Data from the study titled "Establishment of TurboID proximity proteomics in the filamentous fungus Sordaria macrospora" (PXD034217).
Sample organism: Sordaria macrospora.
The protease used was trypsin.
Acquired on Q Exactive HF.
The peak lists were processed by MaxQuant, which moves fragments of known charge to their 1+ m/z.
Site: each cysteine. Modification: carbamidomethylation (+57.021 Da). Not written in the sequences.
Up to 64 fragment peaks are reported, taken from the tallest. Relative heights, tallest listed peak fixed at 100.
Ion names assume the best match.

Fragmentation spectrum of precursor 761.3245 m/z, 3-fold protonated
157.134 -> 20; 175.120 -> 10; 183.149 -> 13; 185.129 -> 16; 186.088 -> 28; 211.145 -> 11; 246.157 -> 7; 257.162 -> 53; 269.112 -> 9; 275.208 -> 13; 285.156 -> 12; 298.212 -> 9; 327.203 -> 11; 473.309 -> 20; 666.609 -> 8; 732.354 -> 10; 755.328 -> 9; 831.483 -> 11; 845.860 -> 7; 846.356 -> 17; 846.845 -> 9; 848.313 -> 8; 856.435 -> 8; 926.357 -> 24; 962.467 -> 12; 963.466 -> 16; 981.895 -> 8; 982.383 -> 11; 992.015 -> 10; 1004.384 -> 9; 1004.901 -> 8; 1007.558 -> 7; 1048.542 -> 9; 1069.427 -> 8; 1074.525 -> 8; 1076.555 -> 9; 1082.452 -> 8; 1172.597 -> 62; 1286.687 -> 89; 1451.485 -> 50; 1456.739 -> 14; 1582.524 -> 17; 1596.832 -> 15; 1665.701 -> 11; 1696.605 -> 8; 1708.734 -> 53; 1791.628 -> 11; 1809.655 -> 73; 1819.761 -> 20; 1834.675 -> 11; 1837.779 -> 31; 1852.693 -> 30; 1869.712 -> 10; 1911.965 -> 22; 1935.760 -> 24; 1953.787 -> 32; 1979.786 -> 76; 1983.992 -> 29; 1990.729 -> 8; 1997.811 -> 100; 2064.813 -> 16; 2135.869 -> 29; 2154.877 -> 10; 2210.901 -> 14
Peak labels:
y2 +KK 275.208
y4 +PT 473.309
y7 +MLN 831.483
y15 1708.734
y16 +E 1837.779
y17 +C 1997.811
y20 +GGV 2210.901
b3 +AGG 186.088
b4 +V 285.156
b14 1451.485
b15 +M 1582.524
b17 +LN 1809.655
b20 +PTK 2135.869
y15-H2O(2+) 845.860
y15-NH3(2+) 846.356
y16-H2O 1819.761
y17-H2O 1979.786
b19-NH3 1990.729
a4 257.162
parent-H2O(3+) 755.328
PTK internal 327.203
Interpretation: AGGVCEGTVCYSGDMLNPTKK plus a calcium ion in place of two protons (+37.947 Da), site not determined
Confidence: 90%
Precursor neutral mass: 2280.952 Da